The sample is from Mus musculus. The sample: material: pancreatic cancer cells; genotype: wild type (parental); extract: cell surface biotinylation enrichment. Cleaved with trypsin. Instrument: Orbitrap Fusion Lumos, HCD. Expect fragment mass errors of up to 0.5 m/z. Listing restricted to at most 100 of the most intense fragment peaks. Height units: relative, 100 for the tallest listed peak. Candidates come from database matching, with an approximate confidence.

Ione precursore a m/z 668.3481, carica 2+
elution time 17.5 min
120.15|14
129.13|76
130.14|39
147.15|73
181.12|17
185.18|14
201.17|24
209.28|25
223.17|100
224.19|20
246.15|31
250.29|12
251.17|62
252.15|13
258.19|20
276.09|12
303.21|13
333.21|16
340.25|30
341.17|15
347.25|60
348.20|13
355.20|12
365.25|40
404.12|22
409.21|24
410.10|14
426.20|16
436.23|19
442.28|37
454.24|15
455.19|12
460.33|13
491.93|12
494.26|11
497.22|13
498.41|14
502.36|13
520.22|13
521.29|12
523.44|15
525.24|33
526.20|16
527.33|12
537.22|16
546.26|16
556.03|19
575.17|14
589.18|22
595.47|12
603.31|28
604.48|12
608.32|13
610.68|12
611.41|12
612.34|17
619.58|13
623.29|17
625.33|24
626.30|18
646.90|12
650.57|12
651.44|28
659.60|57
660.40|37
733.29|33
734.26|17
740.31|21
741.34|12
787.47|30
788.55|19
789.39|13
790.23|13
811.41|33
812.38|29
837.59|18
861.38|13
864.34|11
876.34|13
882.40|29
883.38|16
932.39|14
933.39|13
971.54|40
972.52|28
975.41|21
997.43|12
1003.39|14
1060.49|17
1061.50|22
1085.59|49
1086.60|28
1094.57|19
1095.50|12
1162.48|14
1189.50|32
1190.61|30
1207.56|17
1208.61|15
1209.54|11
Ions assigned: 147.15: y1+; 246.15: y2+; 347.25: y3+; 460.33: y4+; 787.47: y7+; 971.54: y9+; 1085.59: y10+; 251.17: b2+; 365.25: b3+; 876.34: b8+; 1189.50: b11+; 129.13: y1-H2O+; 223.17: a2+; 659.60: p-H2O++; 788.55: y7+ isotope; 1086.60: y10+ isotope; 1190.61: b11+ isotope
Potential peptides: {"HINPSPDDLTVK": "99%"}
Formula: C58H94N16O20; Calculated mass: 1334.6830 Da; Mass error: -1.0 ppm; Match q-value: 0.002; Precursor neutral mass: 1334.682 Da; Order not shown by the fragments: H1-I2, P4-S5, P6-D8